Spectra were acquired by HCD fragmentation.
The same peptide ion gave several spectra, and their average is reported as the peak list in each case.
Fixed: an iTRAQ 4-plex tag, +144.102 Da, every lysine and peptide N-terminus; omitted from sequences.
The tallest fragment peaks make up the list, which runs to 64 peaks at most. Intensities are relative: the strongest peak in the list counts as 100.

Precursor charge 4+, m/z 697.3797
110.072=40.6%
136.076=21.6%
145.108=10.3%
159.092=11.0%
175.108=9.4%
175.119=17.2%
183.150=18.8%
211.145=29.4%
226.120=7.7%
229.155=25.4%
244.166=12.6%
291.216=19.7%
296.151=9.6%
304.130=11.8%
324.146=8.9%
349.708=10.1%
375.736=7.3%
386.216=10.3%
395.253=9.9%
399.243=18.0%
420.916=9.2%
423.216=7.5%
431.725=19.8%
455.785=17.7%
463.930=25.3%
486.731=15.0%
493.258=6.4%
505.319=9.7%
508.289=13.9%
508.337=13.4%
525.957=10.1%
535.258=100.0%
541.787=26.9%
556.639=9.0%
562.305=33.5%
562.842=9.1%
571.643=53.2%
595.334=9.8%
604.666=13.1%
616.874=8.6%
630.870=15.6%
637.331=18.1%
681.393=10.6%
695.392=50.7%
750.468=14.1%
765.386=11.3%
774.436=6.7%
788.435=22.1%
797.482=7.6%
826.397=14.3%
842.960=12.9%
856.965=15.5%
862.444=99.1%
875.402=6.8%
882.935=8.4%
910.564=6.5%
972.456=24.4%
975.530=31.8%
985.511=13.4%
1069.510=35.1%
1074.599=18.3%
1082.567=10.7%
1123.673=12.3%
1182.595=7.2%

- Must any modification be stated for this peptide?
  None to report.

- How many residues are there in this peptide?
  Residue count: 22.

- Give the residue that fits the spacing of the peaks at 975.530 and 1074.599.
  The gap amounts to 99.069; the matching residue is valine (V) at residue mass 99.068.

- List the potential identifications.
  {"TRPAQVLVNHEWHVLPQESVFR": 0.99}

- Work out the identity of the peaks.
  110.072 = H immonium; 145.108 = cleaved tag; 159.092 = W immonium; 175.119 = y1; 183.150 = internal LP-CO; 211.145 = internal LP; 226.120 = internal PQ; 296.151 = internal WH-CO; 324.146 = internal WH; 349.708 = b5^2+; 399.243 = b6^2+; 420.916 = b10^3+; 423.216 = y7-NH3^2+; 431.725 = y7^2+; 455.785 = b7^2+; 463.930 = b11^3+; 505.319 = b8^2+; 508.289 = y4; 525.957 = b12^3+; 571.643 = b13^3+; 604.666 = b14^3+; 630.870 = b10^2+; 637.331 = y5; 695.392 = b11^2+; 765.386 = y6; 788.435 = b12^2+; 797.482 = b6; 856.965 = b13^2+; 862.444 = y7; 910.564 = b7; 975.530 = y8; 1074.599 = y9; 1123.673 = b9